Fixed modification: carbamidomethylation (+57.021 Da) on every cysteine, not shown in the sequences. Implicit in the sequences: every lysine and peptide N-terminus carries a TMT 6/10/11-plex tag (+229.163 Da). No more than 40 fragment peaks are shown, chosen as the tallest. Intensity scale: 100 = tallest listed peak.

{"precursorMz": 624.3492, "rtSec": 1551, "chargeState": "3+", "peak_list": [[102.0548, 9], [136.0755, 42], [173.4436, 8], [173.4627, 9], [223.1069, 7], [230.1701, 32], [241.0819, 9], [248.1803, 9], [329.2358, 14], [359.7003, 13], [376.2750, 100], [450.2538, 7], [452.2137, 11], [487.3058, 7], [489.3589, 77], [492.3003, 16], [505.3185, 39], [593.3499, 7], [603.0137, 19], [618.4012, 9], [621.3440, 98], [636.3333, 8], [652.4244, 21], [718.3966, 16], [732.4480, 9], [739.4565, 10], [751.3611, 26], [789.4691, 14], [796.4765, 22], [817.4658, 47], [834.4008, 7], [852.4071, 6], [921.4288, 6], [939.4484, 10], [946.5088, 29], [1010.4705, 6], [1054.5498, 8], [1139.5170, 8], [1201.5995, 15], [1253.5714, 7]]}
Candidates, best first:
1. VYEPVEEGSYIK (90%)
Molecular formula: C81[13C]8H137N15[15N]2O26
Mass error: +6.8 ppm
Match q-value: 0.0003
Assignments:
| m/z | ion |
|---|---|
| 376.2750 | y1 |
| 621.3440 | b3 |
| 489.3589 | y2 |
| 817.4658 | b5 |
| 136.0755 | Y immonium |
| 230.1701 | cleaved tag |
| 946.5088 | b6 |
| 796.4765 | y5 |
| 652.4244 | y3 |
| 718.3966 | b4 |
| 492.3003 | b2 |
| 1201.5995 | b9-H2O |
| 789.4691 | a5 |
| 329.2358 | b1 |
| 739.4565 | y4 |
| 102.0548 | E immonium |
| 593.3499 | a3 |
Likely co-fragmented peptide: GYWDTSAENIEK (3+, m/z 624.32): b2 450.2538, y2 505.3185, y3 618.4012, b3 636.3333, y4 732.4480, b4 751.3611, b5 852.4071, b7 1010.4705, b8 1139.5170

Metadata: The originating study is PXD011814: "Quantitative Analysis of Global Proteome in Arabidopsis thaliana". The sample derives from Arabidopsis thaliana. Quantitative proteomics of Arabidopsis thaliana seedlings comparing the gr1 mutant with wild type. Samples were TMT 6-plex labelled, pooled and fractionated by high pH reverse-phase HPLC, so each run is one fraction of the mixed sample. The sample: material: seedling. Cleavage enzyme: trypsin. The mass spectrometer used was Q Exactive, with HCD as the fragmentation method.